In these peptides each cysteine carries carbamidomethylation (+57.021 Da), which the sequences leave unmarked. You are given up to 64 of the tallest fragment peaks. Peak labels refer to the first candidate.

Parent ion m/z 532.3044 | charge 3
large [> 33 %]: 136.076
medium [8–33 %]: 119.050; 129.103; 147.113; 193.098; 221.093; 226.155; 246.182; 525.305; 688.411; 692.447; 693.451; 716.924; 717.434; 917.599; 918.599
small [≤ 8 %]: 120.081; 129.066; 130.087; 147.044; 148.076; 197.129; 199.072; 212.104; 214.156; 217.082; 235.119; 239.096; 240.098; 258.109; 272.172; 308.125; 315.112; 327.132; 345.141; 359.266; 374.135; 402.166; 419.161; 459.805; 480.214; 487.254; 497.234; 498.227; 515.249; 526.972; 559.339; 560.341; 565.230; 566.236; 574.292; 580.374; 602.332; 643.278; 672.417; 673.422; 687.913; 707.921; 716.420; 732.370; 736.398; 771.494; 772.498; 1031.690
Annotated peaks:
  136.076 immonium Y
  221.093 b(2)
  129.103 y(1)-H2O
  917.599 y(8)
  226.155 internal PK
  692.447 y(6)
  147.113 y(1)
  193.098 a(2)
  246.182 y(2)
  345.141 internal SEQ
  130.087 y(1)-NH3
  308.125 b(3)
  258.109 internal EQ
  235.119 internal PH
  359.266 y(3)
  402.166 internal GSEQ
  559.339 internal PKPHV
  240.098 internal EQ-H2O
  199.072 internal SE-H2O
  217.082 internal SE
  327.132 internal SEQ-H2O
  716.420 y(13)^2
  687.913 y(12)^2
  419.161 b(4)-H2O
  565.230 b(5)
Ranking: {"YGSEQIPKPHVIVK": "very high, 99%"}
Matched intensity: 59% | Cleavages seen: 9 of 13 | Source protein: Inactive polypeptide N-acetylgalactosaminyltransferase-like protein 5 (GALNTL5, Q7Z4T8) | Protein positions: 58-71 | Measured neutral mass: 1593.891 Da

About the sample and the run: Sampled organism(s): Homo sapiens. The data were collected using HCD fragmentation.